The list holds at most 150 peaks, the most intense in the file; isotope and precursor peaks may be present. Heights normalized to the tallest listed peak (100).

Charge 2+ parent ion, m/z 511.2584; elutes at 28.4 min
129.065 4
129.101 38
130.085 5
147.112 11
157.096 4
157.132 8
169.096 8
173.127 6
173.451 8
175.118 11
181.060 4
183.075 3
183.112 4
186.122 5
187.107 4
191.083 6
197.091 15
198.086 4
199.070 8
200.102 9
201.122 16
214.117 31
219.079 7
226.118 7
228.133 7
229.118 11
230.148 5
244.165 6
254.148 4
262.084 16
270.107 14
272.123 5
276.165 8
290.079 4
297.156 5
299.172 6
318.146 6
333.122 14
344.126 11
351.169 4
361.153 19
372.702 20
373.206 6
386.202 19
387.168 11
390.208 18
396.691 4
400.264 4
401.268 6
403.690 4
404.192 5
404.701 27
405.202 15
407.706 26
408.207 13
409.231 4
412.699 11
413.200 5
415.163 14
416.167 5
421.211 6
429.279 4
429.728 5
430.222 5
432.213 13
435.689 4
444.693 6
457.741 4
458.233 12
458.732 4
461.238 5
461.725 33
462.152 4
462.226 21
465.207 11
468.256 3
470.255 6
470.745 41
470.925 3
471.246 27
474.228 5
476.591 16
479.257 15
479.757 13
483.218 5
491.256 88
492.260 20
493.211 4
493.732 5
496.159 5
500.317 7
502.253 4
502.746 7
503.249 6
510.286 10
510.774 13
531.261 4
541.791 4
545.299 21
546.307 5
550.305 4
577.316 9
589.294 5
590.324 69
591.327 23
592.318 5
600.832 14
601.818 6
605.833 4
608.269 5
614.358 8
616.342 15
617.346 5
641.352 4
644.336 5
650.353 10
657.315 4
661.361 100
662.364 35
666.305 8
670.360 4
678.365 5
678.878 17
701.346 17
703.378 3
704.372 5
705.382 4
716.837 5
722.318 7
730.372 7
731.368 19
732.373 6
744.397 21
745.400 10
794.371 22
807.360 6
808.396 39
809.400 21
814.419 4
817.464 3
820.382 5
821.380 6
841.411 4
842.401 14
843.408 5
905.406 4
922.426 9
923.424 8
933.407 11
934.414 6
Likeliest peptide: VNM[Oxidation]AVTNTR, 0.99
Formula: C40H72N14O15S
Monoisotopic mass: 1020.5022 Da
Error: +0.0 ppm
Intensity explained: 48%
Bonds covered: 8 of 8
From protein: DNA-directed RNA polymerase subunit alpha (rpoA, A0A3E2V8E9)
Residues: 180-188
Taxon: Enterocloster citroniae
Order taken from the database: none
Peak annotations:
661.36 → y6
491.26 → y4
590.32 → y5
808.40 → y7
662.36 → y6 iso1
461.73 → y8++
214.12 → b2
404.70 → y7++
591.33 → y5 iso1
809.40 → y7 iso1
462.23 → y8++ iso1
744.40 → y7-CH4SO
492.26 → y4 iso1
372.70 → y7-CH4SO++
361.15 → b3
386.20 → internal AVTN
390.21 → y3
405.20 → y7++ iso1
479.26 → prec-CH4SO++
197.09 → b2-NH3
415.16 → b4-NH3
333.12 → internal NM[Oxidation]A
479.76 → prec-CH4SO++ iso1
175.12 → y1
344.13 → b3-NH3
745.40 → y7-CH4SO iso1
922.43 → y8
276.17 → y2
923.42 → y8 iso1
502.75 → prec-NH3++
373.21 → y7-CH4SO++ iso1
318.15 → internal M[Oxidation]AV
503.25 → prec-NH3++ iso1
416.17 → b4-NH3 iso1
297.16 → b3-CH4SO
644.34 → y6-NH3
186.12 → a2
474.23 → y4-NH3
502.25 → prec-H2O++
531.26 → b5
905.41 → y8-NH3

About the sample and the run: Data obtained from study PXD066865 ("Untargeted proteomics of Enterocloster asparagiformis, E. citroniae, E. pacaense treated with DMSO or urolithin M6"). Sample details: material: cell lysate; treatment: vehicle (DMSO); time: 4 h. Digestion enzyme: trypsin. MS instrument: Orbitrap Fusion.